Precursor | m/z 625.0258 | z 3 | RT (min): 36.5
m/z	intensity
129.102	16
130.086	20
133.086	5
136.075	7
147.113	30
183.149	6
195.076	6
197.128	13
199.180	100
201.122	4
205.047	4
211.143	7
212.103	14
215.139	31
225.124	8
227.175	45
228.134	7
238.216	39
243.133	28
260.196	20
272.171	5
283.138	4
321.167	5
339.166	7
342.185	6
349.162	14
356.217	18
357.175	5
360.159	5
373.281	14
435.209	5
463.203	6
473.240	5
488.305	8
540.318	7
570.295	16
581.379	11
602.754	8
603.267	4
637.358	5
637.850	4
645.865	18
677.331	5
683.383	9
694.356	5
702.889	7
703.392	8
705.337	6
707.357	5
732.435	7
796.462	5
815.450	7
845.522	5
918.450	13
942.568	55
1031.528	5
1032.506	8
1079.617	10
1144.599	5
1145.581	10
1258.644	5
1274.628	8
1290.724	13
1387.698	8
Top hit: ILEINPNHPIMIDLLK, confident
Mods: none
Chemical formula: C86H145N21O23S
Calculated monoisotopic mass: 1872.0543 Da
Mass error: +0.7 ppm
Bonds covered: 12 of 15
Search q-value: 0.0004
Protein's organism: Plasmodium falciparum
Neutral mass: 1872.056 Da
Ion assignments:
129.102	16	y1-H2O
130.086	20	y1-NH3
133.086	5	none
136.075	7	none
147.113	30	y1
183.149	6	PI-CO internal
195.076	6	none
197.128	13	none
199.180	100	a2
201.122	4	none
205.047	4	none
211.143	7	PI internal
212.103	14	NP internal
215.139	31	LE-CO internal
225.124	8	LE-H2O internal
227.175	45	b2
228.134	7	IN internal
238.216	39	none
243.133	28	LE internal
260.196	20	y2
272.171	5	none
283.138	4	none
321.167	5	none
339.166	7	EIN-H2O internal
342.185	6	PIM internal
349.162	14	PNH internal
356.217	18	b3
357.175	5	EIN internal
360.159	5	MID internal
373.281	14	y3
435.209	5	none
463.203	6	NPNH internal
473.240	5	IMID internal
488.305	8	y4
540.318	7	y9^2
570.295	16	PIMID internal
581.379	11	none
602.754	8	none
603.267	4	none
637.358	5	y11-NH3^2
637.850	4	none
645.865	18	y11^2
677.331	5	none
683.383	9	PIMIDL internal
694.356	5	none
702.889	7	y12^2
703.392	8	y12^2 M+1
705.337	6	none
707.357	5	none
732.435	7	y6
796.462	5	none
815.450	7	none
845.522	5	y7
918.450	13	none
942.568	55	y8
1031.528	5	none
1032.506	8	none
1079.617	10	y9
1144.599	5	none
1145.581	10	none
1258.644	5	none
1274.628	8	none
1290.724	13	y11
1387.698	8	none

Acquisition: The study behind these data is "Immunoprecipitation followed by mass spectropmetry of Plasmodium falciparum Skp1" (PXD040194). This sample is of Plasmodium falciparum 3D7 origin. Peptides were generated by digestion with trypsin. MS/MS on Q Exactive HF, fragmentation by HCD.